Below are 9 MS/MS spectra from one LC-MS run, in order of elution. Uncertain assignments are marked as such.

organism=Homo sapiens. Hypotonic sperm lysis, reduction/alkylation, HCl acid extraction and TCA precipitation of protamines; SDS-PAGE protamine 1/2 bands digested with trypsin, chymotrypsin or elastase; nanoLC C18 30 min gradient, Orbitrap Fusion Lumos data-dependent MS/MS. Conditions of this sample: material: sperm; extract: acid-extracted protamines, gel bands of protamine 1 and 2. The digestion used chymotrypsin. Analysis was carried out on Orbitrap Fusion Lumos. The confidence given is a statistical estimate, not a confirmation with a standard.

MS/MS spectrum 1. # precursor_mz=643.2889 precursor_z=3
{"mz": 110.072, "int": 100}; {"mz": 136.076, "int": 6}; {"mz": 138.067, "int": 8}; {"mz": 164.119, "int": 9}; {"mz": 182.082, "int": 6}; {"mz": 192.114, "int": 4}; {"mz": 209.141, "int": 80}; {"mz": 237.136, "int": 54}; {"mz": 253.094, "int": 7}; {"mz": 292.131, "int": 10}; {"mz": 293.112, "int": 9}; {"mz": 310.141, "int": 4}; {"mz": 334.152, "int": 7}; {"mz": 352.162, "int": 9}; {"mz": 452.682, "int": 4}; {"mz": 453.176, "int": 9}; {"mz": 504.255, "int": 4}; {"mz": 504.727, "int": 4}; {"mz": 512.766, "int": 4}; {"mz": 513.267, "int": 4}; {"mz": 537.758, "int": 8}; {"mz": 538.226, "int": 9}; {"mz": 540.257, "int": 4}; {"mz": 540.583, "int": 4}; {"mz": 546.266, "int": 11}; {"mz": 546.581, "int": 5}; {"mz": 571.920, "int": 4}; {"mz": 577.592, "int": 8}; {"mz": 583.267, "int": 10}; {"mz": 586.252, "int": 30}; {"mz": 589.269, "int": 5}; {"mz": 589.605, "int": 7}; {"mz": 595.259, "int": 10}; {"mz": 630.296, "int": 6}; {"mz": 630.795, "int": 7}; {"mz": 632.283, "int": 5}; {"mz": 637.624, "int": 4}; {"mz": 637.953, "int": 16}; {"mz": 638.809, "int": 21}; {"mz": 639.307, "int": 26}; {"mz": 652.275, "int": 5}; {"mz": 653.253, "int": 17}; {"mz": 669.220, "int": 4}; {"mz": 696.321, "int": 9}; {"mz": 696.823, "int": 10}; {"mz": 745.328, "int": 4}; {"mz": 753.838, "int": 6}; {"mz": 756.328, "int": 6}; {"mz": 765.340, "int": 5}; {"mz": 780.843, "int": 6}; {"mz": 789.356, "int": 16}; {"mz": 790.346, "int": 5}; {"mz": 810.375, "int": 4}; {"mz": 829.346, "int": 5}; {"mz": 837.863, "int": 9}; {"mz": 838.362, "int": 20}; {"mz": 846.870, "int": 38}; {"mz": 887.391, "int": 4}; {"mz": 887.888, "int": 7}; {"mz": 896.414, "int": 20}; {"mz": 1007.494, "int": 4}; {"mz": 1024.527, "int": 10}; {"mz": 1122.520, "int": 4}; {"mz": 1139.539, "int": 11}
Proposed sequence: HVDANDHDQSRKSQQY [probable]
Mass error: -6.2 ppm
Measured neutral mass: 1926.845 Da
Ion assignments: 110.072 imm. H, 209.141 a2, 237.136 b2, 639.307 y10^2+ M+1, 638.809 y10^2+, 1139.539 y9, 696.823 y11^2+ M+1, 292.131 y2-H2O, 1024.527 y8, 696.321 y11^2+, 352.162 b3, 293.112 y2-NH3, 837.863 y14-NH3^2+, 630.795 y10-NH3^2+ M+1, 334.152 b3-H2O, 253.094 internal DH, 887.888 y15-NH3^2+ M+1, 136.076 imm. Y, 182.082 y1, 630.296 y10-NH3^2+, 652.275 b6, 637.624 precursor-NH3^3+, 1122.520 y9-NH3, 504.255 y8-NH3^2+, 887.391 y15-NH3^2+, 1007.494 y8-NH3, 452.682 b8^2+, 513.267 y8^2+ M+1, 310.141 y2, 512.766 y8^2+

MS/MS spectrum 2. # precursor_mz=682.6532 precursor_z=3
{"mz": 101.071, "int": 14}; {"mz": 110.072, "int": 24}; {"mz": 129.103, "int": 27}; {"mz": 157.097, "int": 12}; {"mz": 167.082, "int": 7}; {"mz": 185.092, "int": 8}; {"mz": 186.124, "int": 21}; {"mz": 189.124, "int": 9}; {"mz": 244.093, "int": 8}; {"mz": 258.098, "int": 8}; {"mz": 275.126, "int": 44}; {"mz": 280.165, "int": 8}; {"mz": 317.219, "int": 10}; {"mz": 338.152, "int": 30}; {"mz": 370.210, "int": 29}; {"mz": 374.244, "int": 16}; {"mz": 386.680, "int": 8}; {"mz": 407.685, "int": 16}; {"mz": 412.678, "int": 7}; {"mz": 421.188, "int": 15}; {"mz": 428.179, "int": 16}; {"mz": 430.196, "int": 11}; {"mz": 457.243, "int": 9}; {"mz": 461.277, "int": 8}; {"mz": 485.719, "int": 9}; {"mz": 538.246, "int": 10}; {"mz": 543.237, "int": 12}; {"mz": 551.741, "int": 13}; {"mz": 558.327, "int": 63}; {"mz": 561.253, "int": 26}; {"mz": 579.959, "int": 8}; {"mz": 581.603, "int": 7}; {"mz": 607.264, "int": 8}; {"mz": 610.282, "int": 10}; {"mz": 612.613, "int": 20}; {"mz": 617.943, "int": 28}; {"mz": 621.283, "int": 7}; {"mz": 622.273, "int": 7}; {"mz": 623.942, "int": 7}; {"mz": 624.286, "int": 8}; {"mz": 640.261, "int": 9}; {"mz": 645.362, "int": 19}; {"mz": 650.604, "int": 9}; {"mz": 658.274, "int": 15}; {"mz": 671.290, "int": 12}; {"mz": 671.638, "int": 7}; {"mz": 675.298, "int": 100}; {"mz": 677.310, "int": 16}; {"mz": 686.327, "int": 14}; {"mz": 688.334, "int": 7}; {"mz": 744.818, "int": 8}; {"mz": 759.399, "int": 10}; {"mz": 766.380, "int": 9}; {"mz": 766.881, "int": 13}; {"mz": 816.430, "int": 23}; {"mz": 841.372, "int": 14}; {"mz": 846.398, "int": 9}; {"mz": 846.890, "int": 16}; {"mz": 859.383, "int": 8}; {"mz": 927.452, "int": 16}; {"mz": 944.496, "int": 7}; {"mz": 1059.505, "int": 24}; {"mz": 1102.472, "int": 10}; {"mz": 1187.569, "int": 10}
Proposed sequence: HHGTQNPSQDQGNSPSGKGL [secure]
Mass error: +3.3 ppm
Measured neutral mass: 2044.938 Da
Ion assignments: 675.298 b6, 558.327 y6, 275.126 b2, 338.152 b6^2+, 370.210 internal PSGK, 561.253 b5, 1059.505 y11, 110.072 imm. H, 816.430 y9, 186.124 internal GK, 645.362 y7, 428.179 internal PSQD, 374.244 y4, 927.452 y10-NH3, 421.188 b8-H2O^2+, 658.274 b6-NH3, 101.071 imm. Q, 841.372 b8-H2O, 686.327 y14^2+, 551.741 b10^2+, 543.237 b5-H2O, 157.097 internal PS-CO, 430.196 b8^2+, 1187.569 y12, 1102.472 b10, 759.399 y8, 317.219 y3, 485.719 b9-NH3^2+, 189.124 y2, 744.818 b14^2+, 461.277 y5, 386.680 b7^2+, 244.093 internal QD, 185.092 internal PS, 859.383 b8, 607.264 b11-NH3^2+, 944.496 y10, 167.082 internal PS-H2O

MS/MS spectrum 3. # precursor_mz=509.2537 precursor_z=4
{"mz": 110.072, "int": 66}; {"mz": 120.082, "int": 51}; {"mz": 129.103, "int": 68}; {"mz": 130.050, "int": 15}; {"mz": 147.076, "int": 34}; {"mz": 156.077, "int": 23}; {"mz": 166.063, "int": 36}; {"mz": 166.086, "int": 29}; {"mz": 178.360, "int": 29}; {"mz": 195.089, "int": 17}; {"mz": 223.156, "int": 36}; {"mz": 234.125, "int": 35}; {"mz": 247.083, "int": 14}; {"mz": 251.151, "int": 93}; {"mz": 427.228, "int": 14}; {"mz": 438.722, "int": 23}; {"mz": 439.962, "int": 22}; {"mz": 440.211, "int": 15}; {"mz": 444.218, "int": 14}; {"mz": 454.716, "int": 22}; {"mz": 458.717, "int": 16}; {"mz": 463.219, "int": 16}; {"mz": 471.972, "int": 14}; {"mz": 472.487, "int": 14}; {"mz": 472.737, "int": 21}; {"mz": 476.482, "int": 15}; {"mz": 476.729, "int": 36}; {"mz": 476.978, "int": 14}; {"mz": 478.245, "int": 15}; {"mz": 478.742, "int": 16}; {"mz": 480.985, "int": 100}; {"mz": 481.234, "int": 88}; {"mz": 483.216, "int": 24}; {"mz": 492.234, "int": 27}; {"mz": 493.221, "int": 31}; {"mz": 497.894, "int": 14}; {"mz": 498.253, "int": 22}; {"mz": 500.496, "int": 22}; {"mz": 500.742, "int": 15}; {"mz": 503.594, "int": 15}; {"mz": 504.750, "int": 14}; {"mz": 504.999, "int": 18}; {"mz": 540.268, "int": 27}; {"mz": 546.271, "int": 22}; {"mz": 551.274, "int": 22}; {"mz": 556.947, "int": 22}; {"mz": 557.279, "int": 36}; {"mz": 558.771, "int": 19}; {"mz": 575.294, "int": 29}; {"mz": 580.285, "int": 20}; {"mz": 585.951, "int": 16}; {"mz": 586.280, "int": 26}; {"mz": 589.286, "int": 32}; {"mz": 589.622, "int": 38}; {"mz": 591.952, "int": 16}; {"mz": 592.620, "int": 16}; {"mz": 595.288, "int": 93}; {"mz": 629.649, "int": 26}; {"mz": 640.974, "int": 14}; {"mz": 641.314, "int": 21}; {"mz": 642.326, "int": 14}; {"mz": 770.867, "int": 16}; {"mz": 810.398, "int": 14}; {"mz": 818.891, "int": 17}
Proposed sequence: LHN[Deamidated]KQEGRDHDKSKGHF [favoured] or LHNKQ[Deamidated]EGRDHDKSKGHF [outside chance]
Measured neutral mass: 2032.986 Da
Ion assignments, assuming the first: 480.985 y16^4+, 595.288 y15^3+, 251.151 b2, 481.234 y16^4+ M+1, 110.072 imm. H, 120.082 imm. F, 223.156 a2, 557.279 y5-H2O, 166.086 y1, 575.294 y5, 540.268 b9^2+, 556.947 y14^3+, 641.314 y16^3+ M+1, 504.999 precursor-NH3^4+, 478.742 y8^2+ M+1, 770.867 y13^2+, 478.245 y8^2+, 504.750 precursor-H2O^4+, 640.974 y16^3+

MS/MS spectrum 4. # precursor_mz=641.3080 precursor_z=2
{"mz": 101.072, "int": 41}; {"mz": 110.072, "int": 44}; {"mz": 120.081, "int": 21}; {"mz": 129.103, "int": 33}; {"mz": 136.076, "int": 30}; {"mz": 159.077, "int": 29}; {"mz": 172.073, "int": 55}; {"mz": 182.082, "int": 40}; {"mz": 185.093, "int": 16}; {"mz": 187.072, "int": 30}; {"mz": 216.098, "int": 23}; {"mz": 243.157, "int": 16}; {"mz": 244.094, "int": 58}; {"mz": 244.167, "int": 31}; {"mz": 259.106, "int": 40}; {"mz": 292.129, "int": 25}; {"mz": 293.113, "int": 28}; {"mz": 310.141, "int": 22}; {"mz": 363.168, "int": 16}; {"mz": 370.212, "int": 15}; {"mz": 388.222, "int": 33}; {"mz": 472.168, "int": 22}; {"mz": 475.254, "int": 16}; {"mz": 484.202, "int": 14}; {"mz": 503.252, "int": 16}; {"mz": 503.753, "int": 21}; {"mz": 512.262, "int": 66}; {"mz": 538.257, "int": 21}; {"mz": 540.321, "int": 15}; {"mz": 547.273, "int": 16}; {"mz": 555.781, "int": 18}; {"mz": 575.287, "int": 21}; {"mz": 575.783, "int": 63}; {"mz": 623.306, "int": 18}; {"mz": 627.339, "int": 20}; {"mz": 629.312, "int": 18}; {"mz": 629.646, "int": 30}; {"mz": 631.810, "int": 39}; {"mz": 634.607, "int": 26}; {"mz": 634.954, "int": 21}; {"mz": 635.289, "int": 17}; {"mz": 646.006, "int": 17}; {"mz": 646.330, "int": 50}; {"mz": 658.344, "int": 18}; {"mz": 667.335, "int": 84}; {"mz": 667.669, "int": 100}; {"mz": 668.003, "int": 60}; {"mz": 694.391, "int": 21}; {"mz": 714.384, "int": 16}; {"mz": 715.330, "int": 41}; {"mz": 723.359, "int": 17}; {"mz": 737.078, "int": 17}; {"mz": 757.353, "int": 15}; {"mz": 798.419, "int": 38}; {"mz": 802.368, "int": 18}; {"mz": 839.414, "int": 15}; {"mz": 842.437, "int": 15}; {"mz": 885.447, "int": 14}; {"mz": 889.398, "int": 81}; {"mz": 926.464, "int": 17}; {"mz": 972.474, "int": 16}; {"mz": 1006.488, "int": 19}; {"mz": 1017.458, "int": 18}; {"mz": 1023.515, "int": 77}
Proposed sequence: GNSPSGKGISSQY [secure]
Mass error: +1.4 ppm
Measured neutral mass: 1280.601 Da
Ion assignments: 1023.515 y10, 512.262 y10^2+, 172.073 b2, 101.072 imm. Q, 182.082 y1, 259.106 b3, 798.419 b9, 136.076 imm. Y, 293.113 y2-NH3, 292.129 y2-H2O, 310.141 y2, 503.753 y10-NH3^2+, 1006.488 y10-NH3, 555.781 y11^2+, 926.464 y9, 547.273 y11-NH3^2+, 972.474 b11, 503.252 y10-H2O^2+, 540.321 internal PSGKGI, 370.212 internal PSGK, 885.447 b10, 484.202 y4

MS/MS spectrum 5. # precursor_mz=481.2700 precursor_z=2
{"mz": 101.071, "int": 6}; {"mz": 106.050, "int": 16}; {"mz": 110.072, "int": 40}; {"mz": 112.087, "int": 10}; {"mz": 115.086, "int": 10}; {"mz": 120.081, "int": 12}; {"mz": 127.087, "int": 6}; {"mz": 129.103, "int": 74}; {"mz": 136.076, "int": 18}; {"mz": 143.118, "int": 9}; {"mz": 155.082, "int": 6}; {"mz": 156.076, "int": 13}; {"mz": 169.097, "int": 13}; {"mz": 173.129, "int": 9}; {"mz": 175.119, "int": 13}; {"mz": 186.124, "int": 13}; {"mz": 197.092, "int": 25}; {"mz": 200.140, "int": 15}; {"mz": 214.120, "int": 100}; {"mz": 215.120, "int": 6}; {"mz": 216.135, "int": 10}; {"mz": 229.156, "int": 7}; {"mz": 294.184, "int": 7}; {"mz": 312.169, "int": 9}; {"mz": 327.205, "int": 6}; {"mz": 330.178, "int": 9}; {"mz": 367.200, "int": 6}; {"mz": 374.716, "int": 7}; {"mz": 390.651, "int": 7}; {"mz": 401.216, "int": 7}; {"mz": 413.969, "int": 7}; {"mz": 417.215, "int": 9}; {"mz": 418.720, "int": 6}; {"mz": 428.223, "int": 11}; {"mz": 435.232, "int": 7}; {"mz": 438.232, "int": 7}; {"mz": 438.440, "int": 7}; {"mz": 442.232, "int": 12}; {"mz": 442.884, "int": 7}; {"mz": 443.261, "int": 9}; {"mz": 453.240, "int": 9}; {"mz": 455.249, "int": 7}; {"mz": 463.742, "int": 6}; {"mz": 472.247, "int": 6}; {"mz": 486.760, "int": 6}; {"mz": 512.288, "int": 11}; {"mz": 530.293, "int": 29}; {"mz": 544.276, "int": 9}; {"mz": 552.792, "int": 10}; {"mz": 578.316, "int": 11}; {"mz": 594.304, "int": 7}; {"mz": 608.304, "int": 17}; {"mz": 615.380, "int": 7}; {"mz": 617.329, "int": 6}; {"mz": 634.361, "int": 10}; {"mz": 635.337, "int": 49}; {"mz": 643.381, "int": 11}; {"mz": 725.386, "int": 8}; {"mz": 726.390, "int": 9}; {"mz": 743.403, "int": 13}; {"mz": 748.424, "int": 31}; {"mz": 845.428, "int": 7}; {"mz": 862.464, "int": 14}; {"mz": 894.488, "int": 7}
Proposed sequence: VNLGGSKSIS [secure]
Mass error: +1.5 ppm
Measured neutral mass: 960.525 Da
Ion assignments: 214.120 b2, 635.337 y7, 748.424 y8, 197.092 b2-NH3, 106.050 y1, 862.464 y9, 186.124 a2, 743.403 b8, 578.316 y6, 330.178 internal GGSK, 726.390 b8-NH3, 725.386 b8-H2O, 374.716 y8^2+, 845.428 y9-NH3, 617.329 y7-H2O, 327.205 b3, 367.200 b4-NH3

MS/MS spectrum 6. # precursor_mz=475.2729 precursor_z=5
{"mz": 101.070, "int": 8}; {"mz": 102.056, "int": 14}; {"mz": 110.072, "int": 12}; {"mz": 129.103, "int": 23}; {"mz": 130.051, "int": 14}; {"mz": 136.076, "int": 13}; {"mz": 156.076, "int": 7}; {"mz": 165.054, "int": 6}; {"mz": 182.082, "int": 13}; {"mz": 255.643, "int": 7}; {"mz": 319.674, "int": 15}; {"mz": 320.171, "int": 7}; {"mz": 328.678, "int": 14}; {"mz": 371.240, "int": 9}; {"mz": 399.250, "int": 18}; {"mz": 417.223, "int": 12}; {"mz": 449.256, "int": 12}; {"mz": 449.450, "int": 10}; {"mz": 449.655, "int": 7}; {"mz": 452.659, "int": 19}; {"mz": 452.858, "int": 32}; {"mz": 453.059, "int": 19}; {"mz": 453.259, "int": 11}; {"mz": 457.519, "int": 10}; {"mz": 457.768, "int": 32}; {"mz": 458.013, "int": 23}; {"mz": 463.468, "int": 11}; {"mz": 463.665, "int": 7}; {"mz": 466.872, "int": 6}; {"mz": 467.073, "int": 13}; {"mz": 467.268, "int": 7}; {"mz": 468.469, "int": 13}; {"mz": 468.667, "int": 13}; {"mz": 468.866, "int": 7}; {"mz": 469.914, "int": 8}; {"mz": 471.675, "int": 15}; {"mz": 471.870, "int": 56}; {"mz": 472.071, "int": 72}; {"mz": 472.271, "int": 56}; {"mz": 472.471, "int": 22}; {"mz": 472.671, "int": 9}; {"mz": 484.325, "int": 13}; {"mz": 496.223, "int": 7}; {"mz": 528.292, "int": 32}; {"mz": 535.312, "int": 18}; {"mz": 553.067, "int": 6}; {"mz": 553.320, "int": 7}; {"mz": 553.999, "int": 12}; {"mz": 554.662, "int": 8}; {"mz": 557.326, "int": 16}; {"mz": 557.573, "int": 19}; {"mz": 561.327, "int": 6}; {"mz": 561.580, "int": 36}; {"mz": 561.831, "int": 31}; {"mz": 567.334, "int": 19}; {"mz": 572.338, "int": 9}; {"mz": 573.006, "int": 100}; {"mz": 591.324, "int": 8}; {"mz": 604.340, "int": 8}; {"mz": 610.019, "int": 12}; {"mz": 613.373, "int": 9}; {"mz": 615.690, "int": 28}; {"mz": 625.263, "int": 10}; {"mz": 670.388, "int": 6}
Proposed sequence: unassigned
Measured neutral mass: 2371.328 Da

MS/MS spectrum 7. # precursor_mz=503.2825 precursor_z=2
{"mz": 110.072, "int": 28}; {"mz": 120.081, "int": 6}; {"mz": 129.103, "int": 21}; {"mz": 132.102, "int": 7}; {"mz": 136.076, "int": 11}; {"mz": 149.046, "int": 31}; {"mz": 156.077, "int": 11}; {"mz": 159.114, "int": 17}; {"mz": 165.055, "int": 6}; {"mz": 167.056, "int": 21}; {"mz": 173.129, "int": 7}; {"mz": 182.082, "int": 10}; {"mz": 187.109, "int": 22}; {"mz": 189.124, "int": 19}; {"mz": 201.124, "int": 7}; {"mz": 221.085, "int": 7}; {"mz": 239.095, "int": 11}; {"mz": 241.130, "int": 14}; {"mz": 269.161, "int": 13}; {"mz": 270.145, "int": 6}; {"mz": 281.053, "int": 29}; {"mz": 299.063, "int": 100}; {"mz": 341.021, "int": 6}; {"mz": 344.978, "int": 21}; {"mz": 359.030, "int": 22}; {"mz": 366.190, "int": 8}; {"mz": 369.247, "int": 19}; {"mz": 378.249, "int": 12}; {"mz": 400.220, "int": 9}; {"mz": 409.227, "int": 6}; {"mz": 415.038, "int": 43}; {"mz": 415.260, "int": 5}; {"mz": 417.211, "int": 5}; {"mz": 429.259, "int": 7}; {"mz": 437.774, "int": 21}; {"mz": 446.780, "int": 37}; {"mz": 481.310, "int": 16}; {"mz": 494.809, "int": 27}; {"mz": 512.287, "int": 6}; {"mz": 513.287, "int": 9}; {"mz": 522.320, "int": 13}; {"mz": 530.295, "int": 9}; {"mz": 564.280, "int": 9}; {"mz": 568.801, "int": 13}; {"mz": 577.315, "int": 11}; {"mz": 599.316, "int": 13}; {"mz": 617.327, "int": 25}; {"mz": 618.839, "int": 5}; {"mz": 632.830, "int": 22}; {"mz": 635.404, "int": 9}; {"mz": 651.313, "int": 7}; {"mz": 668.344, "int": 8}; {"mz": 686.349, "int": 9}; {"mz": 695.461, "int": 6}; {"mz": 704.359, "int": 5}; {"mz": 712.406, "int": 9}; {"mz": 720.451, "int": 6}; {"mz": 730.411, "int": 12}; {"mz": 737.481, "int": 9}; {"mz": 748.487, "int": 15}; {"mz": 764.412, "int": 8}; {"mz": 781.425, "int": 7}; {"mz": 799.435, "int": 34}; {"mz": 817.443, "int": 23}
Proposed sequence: SNKSISISVA [favoured] or GGSKSISISVA [outside chance]
Measured neutral mass: 1004.550 Da
Ion assignments, assuming the first: 799.435 b8-H2O, 617.327 b6, 817.443 b8, 189.124 y2, 599.316 b6-H2O, 730.411 b7, 530.295 b5, 400.220 b8-H2O^2+, 712.406 b7-H2O, 409.227 b8^2+, 512.287 b5-H2O, 417.211 b4

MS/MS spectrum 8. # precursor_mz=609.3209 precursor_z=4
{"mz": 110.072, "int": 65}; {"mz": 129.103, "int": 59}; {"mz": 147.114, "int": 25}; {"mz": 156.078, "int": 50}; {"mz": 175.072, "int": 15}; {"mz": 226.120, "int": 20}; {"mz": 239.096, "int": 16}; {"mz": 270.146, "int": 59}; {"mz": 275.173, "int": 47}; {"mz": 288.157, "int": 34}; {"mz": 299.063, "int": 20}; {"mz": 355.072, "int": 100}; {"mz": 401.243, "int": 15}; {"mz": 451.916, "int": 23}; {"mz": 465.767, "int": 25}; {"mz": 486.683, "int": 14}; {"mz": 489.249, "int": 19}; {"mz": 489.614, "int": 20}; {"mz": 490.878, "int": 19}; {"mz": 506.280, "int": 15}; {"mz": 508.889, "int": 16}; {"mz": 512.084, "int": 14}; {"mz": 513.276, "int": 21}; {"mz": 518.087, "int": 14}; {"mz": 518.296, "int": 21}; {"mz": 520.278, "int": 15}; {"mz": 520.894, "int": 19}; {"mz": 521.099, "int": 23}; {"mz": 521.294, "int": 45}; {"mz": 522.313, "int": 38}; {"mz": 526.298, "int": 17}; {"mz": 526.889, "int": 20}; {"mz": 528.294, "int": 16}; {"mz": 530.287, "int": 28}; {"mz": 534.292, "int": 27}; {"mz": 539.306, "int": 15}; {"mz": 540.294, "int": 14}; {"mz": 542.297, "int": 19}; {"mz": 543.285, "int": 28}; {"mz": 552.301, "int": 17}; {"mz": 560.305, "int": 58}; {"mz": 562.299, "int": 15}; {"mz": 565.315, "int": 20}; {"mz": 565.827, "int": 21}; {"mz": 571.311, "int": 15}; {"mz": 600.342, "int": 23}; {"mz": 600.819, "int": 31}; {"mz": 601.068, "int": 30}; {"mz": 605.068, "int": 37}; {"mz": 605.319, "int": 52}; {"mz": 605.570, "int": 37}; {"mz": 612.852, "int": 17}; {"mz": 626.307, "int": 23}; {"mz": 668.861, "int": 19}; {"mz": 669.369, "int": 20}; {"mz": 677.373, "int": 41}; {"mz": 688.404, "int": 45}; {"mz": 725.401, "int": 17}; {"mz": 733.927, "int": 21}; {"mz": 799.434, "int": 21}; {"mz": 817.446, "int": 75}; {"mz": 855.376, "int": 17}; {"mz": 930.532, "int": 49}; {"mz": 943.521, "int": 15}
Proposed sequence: RRNVKRTSPEELLNDHAREN [probable]
Mass error: -1.6 ppm
Measured neutral mass: 2433.254 Da
Ion assignments: 110.072 imm. H, 605.319 precursor-NH3^4+ M+1, 677.373 b11^2+, 605.570 precursor-NH3^4+ M+2, 605.068 precursor-NH3^4+, 451.916 b11^3+, 626.307 y5, 733.927 b12^2+, 669.369 b11-NH3^2+ M+1, 489.614 b12^3+, 565.315 b14^3+, 489.249 y4, 668.861 b11-NH3^2+, 725.401 b12-NH3^2+, 612.852 b10^2+, 855.376 y7

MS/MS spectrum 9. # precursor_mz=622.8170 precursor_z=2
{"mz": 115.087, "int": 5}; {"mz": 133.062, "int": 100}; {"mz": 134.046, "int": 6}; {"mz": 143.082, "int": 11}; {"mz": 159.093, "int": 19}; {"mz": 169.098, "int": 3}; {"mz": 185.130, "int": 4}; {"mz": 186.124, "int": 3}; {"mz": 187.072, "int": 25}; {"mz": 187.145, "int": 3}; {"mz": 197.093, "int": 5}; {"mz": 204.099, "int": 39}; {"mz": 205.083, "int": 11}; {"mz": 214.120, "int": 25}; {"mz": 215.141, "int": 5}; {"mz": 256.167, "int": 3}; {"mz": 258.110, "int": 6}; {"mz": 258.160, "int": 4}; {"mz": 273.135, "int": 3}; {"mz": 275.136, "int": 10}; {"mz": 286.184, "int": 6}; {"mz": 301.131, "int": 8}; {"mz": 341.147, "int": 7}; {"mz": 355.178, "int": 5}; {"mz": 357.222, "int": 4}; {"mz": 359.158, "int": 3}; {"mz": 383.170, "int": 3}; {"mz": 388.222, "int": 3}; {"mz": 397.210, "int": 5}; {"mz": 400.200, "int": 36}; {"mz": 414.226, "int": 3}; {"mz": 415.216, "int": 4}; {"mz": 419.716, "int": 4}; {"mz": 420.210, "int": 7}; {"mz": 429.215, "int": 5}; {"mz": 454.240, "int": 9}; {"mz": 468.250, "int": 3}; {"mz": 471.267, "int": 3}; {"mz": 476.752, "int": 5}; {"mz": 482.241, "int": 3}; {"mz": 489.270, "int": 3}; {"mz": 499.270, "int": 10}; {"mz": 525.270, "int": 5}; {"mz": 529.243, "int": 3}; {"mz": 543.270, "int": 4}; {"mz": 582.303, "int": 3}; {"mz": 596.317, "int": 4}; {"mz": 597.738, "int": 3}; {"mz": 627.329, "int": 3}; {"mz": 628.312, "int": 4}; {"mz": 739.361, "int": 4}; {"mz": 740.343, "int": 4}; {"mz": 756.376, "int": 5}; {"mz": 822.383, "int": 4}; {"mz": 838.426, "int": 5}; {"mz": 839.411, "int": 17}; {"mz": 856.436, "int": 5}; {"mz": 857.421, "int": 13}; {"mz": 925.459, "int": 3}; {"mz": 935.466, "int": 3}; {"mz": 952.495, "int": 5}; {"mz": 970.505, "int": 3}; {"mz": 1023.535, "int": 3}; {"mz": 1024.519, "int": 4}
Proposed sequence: VNWVQ[Deamidated]QTLAAN [uncertain] or VNWVQQ[Deamidated]TLAAN [uncertain]
Measured neutral mass: 1243.619 Da
Ion assignments, assuming the first: 133.062 y1, 204.099 y2, 400.200 b3, 214.120 b2, 187.072 y2-NH3, 159.093 imm. W, 839.411 b7-H2O, 857.421 b7, 143.082 internal AA, 499.270 b4, 275.136 y3, 301.131 internal NW, 341.147 internal Q[Deamidated]QT-H2O, 258.110 y3-NH3, 756.376 b6, 215.141 internal TL, 115.087 internal AA-CO, 952.495 b8-H2O, 197.093 b2-NH3, 185.130 internal LA, 628.312 b5, 1024.519 b9-NH3, 970.505 b8, 383.170 b3-NH3, 359.158 internal Q[Deamidated]QT, 529.243 internal NWVQ[Deamidated], 187.145 internal TL-CO, 482.241 b4-NH3, 489.270 y5, 273.135 internal NW-CO, 186.124 a2, 256.167 internal LAA, 1023.535 b9-H2O, 388.222 y4